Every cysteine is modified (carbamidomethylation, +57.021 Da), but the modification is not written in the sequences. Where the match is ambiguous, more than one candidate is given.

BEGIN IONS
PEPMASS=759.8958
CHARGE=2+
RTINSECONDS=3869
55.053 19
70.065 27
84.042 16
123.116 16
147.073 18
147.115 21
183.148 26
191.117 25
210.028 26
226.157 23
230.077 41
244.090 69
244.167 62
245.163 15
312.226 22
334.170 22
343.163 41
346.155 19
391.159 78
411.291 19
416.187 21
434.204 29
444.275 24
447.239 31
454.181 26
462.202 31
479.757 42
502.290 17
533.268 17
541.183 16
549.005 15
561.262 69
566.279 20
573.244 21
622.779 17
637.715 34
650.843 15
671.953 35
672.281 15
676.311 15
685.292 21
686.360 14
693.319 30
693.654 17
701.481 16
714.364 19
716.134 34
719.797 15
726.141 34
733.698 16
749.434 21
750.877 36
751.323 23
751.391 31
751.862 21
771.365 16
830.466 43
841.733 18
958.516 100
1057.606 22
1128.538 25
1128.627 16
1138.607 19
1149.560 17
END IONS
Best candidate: FAGDAVQASDLSLPK
Conf.: 99%
Close rivals: none found
Mods: none; Elemental formula: C67H107N17O23; Explained intensity: 43%; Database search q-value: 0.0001; Source protein: Chlor_Arch_YYY domain-containing protein (HFX_0662, I3R2C6); Measured neutral mass: 1517.777 Da; Stretches of unproven order: G3-D4, A8-L11, S12-L13
Peak identities: 70.065 [imm. P]; 147.115 [y1]; 191.117 [a2]; 226.157 [y2-H2O]; 244.167 [y2]; 343.163 [GDAV internal]; 391.159 [b4]; 434.204 [a5]; 444.275 [y4]; 462.202 [b5]; 479.757 [y9++]; 561.262 [b6]; 650.843 [y13++]; 686.360 [y14++]; 750.877 [precursor-H2O++]; 751.391 [precursor-NH3++]; 830.466 [y8]; 958.516 [y9]; 1057.606 [y10]; 1128.627 [y11]

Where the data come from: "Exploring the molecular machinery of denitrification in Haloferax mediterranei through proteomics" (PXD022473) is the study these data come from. The sample was obtained from Haloferax mediterranei ATCC 33500. Recorded for this sample: strain: R-4 (ATCC 33500); material: membrane fraction (detergent micelles); genotype: wild type; treatment: anaerobic with 50 mM nitrate (denitrifying); time: 6 days anaerobic incubation; medium: 20% salt water with 0.5% yeast extract; extract: Triton X-100 solubilised membrane proteins; method: reversed-phase peptide LC, positive ESI QTOF, Auto MS/MS. Digest: trypsin. Ion dissociation was performed by CID.